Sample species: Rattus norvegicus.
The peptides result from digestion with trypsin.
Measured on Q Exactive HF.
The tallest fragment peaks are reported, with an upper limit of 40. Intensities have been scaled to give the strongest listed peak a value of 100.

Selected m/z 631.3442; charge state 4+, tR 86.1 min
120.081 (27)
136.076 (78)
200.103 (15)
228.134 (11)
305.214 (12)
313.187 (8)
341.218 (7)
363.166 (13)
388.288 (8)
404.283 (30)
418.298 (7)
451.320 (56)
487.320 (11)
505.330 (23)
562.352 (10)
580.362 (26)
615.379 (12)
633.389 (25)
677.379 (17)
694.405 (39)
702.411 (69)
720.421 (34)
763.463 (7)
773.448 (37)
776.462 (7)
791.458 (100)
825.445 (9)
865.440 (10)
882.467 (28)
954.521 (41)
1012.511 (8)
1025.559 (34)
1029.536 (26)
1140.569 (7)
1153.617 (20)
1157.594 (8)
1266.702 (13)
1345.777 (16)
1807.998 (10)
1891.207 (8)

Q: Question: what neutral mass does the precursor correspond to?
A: 2521.348 Da; that is (m/z − 1.00728) times 4.

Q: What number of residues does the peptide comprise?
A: Peptide length = 17 residues.

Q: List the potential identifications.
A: (+304.21)-VTQSAYAQIVQFGMNEK(+304.21)
Probability: 0.99

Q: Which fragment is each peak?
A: 120.081 -> F immonium, 136.076 -> Y immonium, 200.103 -> int AQ, 228.134 -> int VQ, 305.214 -> intact tag, 313.187 -> int AQI, 341.218 -> int QIV, 363.166 -> int YAQ, 404.283 -> b1, 451.320 -> y1, 487.320 -> b2-H2O, 505.330 -> b2, 562.352 -> y2-H2O, 580.362 -> y2, 615.379 -> b3-H2O, 633.389 -> b3, 677.379 -> y3-NH3, 694.405 -> y3, 702.411 -> b4-H2O, 720.421 -> b4, 763.463 -> a5, 773.448 -> b5-H2O, 791.458 -> b5, 825.445 -> y4, 865.440 -> y5-NH3, 882.467 -> y5, 954.521 -> b6, 1012.511 -> y6-NH3, 1025.559 -> b7, 1029.536 -> y6, 1140.569 -> y7-NH3, 1153.617 -> b8, 1157.594 -> y7, 1266.702 -> b9